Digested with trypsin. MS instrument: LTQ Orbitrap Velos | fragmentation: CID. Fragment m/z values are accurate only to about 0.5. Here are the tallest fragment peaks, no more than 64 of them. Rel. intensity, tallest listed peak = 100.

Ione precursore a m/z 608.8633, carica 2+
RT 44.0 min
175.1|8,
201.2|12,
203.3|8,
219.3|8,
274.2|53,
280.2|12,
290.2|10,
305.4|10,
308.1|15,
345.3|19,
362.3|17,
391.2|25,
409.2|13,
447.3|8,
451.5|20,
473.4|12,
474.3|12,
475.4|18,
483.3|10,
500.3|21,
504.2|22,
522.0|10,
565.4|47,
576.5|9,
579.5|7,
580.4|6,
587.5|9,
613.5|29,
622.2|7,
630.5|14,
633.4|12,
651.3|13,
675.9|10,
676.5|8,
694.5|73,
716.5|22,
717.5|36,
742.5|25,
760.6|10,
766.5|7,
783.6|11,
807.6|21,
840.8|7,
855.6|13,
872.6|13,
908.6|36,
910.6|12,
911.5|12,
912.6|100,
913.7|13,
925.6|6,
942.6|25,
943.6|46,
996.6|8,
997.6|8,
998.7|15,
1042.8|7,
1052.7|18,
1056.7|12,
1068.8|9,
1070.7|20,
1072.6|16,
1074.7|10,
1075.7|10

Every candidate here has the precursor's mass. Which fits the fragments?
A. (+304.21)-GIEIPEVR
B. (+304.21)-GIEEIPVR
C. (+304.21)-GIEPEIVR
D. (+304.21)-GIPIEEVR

The answer is (+304.21)-GIEIPEVR, option A. Matching b and y ions: 11 for A, 9 for B, 9 for C and 8 for D.

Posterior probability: 99%
Matched peaks: 175.1 [y1+], 274.2 [y2+], 500.3 [y4+], 613.5 [y5+], 742.5 [y6+], 855.6 [y7+], 362.3 [b1+], 475.4 [b2+], 717.5 [b4+], 943.6 [b6+], 1042.8 [b7+], 483.3 [y4-NH3+], 925.6 [b6-H2O+], 447.3 [a2+], 576.5 [a3+]